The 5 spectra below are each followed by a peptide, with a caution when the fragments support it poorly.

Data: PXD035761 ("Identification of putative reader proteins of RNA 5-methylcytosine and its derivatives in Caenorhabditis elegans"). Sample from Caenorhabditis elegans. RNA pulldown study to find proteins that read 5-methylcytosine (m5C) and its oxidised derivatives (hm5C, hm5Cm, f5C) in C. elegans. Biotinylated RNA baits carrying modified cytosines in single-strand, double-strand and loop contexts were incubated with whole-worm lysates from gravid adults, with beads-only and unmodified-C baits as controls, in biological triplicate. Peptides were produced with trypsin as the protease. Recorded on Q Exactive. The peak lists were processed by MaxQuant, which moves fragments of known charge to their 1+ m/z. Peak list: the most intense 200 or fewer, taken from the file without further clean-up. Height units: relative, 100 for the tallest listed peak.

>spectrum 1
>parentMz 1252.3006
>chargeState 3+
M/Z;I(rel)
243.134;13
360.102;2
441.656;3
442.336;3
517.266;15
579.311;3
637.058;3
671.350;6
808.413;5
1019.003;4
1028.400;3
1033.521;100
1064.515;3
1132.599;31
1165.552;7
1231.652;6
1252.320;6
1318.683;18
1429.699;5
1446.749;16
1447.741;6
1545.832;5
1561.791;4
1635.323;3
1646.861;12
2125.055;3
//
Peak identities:
- 671.350: y5
- 808.413: y6 +H
- 1033.521: y9 +PGA
- 517.266: y9++
- 1231.652: y11 +VV
- 1318.683: y12 +S
- 1446.749: y13 +Q
- 1545.832: y14 +V
- 1646.861: y15 +T
- 1635.323: y30++
- 243.134: b2 +LE
- 1132.599: b10
- 1019.003: b18++
- 1561.791: b30-H2O++
- 1447.741: y13 iso1
Peptide: LEIEPVQVSHDQDATLNFATVQSVVPGAHGLYYR isolated at M+1
Chance of being right: 90%
Modifications: none; Backbone bonds with an ion: 12 of 33; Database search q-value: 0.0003; From protein: AMPK1_CBM domain-containing protein (CELE_F46H5.7, H2L049); Neutral mass: 3753.880 Da (M+1 peak)

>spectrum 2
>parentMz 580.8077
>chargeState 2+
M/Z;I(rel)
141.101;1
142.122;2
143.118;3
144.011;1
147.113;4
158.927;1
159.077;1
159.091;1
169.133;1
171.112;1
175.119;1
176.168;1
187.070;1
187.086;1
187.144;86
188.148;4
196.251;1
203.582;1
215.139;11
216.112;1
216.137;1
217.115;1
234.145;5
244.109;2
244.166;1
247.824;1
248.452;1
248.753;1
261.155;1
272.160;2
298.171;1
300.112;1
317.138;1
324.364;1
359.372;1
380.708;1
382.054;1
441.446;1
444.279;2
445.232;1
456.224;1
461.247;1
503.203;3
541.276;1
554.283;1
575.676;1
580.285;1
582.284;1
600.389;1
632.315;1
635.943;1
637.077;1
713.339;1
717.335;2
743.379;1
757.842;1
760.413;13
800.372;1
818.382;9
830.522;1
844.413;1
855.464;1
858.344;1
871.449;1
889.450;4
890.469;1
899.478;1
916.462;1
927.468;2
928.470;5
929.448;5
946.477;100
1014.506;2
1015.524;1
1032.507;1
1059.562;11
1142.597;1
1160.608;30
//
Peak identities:
- 147.113: y1 +K
- 234.145: y2 +S
- 444.279: y4 +PL
- 600.389: y5 +R
- 760.413: y6 +C(cam)
- 380.708: y6++
- 889.450: y7 +E
- 445.232: y7++
- 946.477: y8 +G
- 1059.562: y9 +I
- 215.139: b2 +TI
- 272.160: b3 +G
- 717.335: b6 +EC(cam)R
- 927.468: b8 +PL
- 1014.506: b9 +S
- 216.137: y2-H2O
- 217.115: y2-NH3
- 871.449: y7-H2O
- 928.470: y8-H2O
- 929.448: y8-NH3
- 187.144: a2
- 244.166: a3
- 899.478: a8
- 1160.608: precursor
- 143.118: int. IG-CO
- 159.077: int. GE-CO
- 171.112: int. IG
- 187.070: int. GE
- 317.138: int. C(cam)R
- 503.203: int. GEC(cam)R
- 188.148: a2 iso1
Peptide: TIGEC(cam)RPLSK
Chance of being right: 99%
Modifications: carbamidomethylation on C5; Precursor mass error: -0.9 ppm; Backbone bonds with an ion: 8 of 9; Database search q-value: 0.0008; From protein: Small ribosomal subunit protein uS17 (rps-11, Q20206); Neutral mass: 1159.601 Da; Specificity: one end was not made by the enzyme

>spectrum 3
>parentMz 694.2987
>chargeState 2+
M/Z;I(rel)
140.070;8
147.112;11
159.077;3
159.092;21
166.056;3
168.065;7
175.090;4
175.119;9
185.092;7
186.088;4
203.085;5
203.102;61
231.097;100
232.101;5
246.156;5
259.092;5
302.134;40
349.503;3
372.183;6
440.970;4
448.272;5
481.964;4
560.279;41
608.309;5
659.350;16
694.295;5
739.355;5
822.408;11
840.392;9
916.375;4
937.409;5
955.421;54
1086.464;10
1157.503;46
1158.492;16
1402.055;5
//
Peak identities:
- 147.112: y1 +K
- 448.272: y4 +STL
- 608.309: y5 +C(cam)
- 739.355: y6 +M
- 840.392: y7 +T
- 955.421: y8 +N(deam)
- 1086.464: y9 +M
- 1157.503: y10 +A
- 231.097: b2 +TE
- 302.134: b3 +A
- 937.409: y8-H2O
- 203.102: a2
- 694.295: precursor++
- 175.090: int. AM-CO
- 203.085: int. AM
- 232.101: b2 iso1
Peptide: TEAMN(deam)TMC(cam)STLK
Chance of being right: 99%
Modifications: deamidation on N5 and carbamidomethylation on C8; Precursor mass error: -0.1 ppm; Backbone bonds with an ion: 8 of 11; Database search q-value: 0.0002; From protein: Acetyl-CoA carboxylase (pod-2, H2L0M0); Neutral mass: 1386.583 Da

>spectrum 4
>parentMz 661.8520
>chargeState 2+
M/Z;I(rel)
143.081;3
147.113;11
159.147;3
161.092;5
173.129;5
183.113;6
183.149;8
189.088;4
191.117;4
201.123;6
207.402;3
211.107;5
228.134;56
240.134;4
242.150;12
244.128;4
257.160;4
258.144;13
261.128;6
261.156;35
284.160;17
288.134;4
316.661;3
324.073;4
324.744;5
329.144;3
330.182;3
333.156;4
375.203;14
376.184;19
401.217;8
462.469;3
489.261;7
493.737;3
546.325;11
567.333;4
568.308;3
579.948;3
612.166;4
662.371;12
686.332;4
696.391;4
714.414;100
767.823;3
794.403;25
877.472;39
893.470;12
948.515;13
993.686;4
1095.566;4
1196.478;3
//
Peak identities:
- 147.113: y1 +K
- 261.156: y2 +N
- 376.184: y3 +N(deam)
- 489.261: y4 +L
- 794.403: y7 +ASF
- 893.470: y8 +V
- 189.088: b2 +TS
- 244.128: y2-NH3
- 284.160: b3-H2O
- 161.092: a2
- 240.134: int. VAS-H2O
- 258.144: int. VAS
Peptide: TSIQVASFLN(deam)NK
Chance of being right: 95%
Modifications: deamidation on N10; Precursor mass error: +1.3 ppm; Backbone bonds with an ion: 7 of 11; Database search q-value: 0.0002; From protein: Transcription initiation factor TFIID subunit 5 (CELE_K09E9.3, A0A5E4LZ74); Neutral mass: 1321.689 Da

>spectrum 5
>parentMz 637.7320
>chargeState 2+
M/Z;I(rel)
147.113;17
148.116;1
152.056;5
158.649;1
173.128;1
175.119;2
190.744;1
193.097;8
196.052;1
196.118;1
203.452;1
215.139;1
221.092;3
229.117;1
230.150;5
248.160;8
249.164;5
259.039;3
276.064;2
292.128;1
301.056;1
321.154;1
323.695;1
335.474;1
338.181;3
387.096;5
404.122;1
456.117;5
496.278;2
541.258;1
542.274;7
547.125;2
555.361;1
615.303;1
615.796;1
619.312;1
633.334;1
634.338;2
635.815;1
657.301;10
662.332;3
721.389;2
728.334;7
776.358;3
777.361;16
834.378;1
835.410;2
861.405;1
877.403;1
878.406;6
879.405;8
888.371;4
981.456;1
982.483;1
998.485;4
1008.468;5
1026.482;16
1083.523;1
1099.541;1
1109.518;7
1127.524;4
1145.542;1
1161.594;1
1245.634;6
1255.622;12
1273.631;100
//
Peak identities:
- 175.119: y1 +R
- 338.181: y2 +Y
- 542.274: y4 +GF
- 657.301: y5 +D
- 728.334: y6 +A
- 888.371: y7 +C(cam)
- 259.039: b2 +C(pyrocam)D
- 387.096: b3 +Q
- 547.125: b4 +C(cam)
- 321.154: y2-NH3
Peptide: C(pyrocam)DQC(cam)ADGFYR
Chance of being right: 40%
Neutral mass: 1273.449 Da